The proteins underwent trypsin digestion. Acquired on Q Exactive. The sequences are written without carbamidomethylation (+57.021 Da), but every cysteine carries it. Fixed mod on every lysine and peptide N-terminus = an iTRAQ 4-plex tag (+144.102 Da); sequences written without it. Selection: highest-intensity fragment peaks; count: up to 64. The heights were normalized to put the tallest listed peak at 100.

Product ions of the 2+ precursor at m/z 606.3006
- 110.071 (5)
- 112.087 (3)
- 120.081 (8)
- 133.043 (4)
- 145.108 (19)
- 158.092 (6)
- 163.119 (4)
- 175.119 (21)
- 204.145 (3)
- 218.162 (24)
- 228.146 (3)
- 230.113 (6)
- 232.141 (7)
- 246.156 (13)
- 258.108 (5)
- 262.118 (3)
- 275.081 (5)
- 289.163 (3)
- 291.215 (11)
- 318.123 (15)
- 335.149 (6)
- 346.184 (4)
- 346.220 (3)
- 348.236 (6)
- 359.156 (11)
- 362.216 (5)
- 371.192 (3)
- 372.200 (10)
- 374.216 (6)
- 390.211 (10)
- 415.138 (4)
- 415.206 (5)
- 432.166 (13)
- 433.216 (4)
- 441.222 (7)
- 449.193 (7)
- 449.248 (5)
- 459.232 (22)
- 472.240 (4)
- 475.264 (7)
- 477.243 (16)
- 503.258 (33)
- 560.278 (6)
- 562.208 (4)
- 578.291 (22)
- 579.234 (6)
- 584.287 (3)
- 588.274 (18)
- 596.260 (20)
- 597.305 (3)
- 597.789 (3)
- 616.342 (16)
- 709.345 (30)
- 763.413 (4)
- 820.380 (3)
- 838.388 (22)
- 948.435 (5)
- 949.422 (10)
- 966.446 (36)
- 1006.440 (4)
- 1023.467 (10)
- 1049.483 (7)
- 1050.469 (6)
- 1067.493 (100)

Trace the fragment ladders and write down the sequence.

A neutral mass of 1210.587 Da follows from the precursor at m/z 606.3006 with charge 2+.

Stepping through the y ions from the C-terminus, beginning from water plus a proton (19.018):
y1 175.119: +156.101 = R
y2 335.149: +160.030 = C(+57.02)
y3 449.193: +114.044 = N
y4 596.260: +147.067 = F
y5 709.345: +113.085 = L/I
y6 838.388: +129.043 = E
y7 966.446: +128.058 = Q
From the last y ion to the intact peptide (MH+): 245.15 = T with the terminal +144.10

We read the b series from the N-terminus, starting from a proton (1.007):
b1 246.156: +245.149 = T with the terminal +144.10
b2 374.216: +128.060 = Q
b3 503.258: +129.042 = E
b4 616.342: +113.084 = L/I
b5 763.413: +147.071 = F
Taking water and the last b ion from MH+ leaves 430.17 = an unread stretch

The peptide matched here is TQEIFNCR; its mass is calculated as 1210.589 Da. The mass differences alone cannot distinguish L from I.

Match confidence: very strong
Peaks accounted for:
175.12 y1
335.15 y2
449.19 y3
596.26 y4
709.35 y5
838.39 y6
966.45 y7
246.16 b1
374.22 b2
503.26 b3
616.34 b4
763.41 b5
158.09 y1-NH3
318.12 y2-NH3
432.17 y3-NH3
579.23 y4-NH3
820.38 y6-H2O
948.44 y7-H2O
949.42 y7-NH3
218.16 a1
346.22 a2
475.26 a3
597.79 p-NH3++
230.11 QE-CO internal
258.11 QE internal
262.12 FN internal
275.08 NC internal
371.19 QEI internal
112.09 imm. R-NH3
120.08 imm. F
133.04 imm. C(cam)
145.11 whole tag